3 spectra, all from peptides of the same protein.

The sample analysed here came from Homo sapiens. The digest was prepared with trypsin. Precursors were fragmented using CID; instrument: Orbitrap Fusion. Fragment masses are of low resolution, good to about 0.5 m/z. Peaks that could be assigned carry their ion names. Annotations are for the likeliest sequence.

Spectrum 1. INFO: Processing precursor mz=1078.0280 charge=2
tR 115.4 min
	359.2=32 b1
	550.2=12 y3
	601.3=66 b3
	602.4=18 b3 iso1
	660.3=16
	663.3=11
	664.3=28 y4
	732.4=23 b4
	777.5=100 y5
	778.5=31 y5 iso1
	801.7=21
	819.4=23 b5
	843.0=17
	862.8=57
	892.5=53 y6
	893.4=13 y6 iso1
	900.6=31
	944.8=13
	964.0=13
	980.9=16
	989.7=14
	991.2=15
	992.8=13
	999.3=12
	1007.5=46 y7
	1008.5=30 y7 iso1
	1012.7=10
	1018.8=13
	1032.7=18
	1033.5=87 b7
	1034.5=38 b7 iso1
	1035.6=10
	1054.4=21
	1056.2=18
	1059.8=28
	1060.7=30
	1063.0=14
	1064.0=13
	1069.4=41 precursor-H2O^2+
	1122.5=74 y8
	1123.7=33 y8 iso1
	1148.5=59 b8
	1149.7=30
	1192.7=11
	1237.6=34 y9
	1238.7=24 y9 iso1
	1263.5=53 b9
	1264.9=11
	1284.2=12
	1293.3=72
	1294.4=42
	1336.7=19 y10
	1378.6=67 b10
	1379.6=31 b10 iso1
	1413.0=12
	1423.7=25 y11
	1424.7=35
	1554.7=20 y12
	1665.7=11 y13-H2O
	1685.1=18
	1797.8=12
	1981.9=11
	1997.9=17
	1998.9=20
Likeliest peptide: [TMT6plex]-EIEMSVDDDDINSSK[TMT6plex]
How sure: 99%
Other contenders: n/a

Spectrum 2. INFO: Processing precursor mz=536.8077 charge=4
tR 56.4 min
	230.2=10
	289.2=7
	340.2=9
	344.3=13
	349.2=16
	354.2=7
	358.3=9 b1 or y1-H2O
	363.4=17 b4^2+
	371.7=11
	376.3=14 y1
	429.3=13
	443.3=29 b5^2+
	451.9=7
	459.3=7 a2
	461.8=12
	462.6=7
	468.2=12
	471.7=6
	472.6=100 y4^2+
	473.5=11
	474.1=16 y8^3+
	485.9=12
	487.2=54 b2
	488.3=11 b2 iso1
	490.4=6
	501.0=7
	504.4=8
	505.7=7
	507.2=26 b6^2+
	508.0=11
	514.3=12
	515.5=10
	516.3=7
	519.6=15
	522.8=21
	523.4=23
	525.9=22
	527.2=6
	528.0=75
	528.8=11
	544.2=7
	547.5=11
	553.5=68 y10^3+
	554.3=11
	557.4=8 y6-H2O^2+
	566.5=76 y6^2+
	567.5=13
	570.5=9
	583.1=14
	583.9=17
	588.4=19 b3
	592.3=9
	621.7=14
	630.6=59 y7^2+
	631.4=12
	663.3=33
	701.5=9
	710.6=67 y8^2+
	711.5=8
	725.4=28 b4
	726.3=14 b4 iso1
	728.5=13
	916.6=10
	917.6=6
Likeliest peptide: [TMT6plex]-QETHC[Carbamidomethyl]QSTPLK[TMT6plex]K[TMT6plex]
How sure: 99%
Other contenders: n/a

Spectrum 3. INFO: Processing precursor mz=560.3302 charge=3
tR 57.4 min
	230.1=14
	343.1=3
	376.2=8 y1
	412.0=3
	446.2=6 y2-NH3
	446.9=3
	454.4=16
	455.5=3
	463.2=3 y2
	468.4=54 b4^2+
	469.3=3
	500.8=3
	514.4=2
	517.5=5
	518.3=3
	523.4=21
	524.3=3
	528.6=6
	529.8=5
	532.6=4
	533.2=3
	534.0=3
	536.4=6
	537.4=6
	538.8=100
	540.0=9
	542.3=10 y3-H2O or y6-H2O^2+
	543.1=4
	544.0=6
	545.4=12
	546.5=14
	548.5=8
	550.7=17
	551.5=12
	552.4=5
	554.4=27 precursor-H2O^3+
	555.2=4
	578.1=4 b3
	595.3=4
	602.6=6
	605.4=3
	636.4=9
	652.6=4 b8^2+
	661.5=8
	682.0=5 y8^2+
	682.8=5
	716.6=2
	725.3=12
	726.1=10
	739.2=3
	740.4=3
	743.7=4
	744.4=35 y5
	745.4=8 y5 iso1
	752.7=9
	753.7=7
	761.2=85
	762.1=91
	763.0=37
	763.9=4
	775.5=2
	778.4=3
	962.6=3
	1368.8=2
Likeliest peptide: [TMT6plex]-SC[Carbamidomethyl]TK[TMT6plex]PSPSK[TMT6plex]
How sure: 98%
Other contenders: n/a

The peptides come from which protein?
Anillin (ANLN, Q9NQW6).

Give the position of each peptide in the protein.
SCTKPSPSK (60-68), QETHCQSTPLKK (465-476), EIEMSVDDDDINSSK (549-563).

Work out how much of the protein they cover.
The peptides include 36 of the 1124 residues of the protein (3%).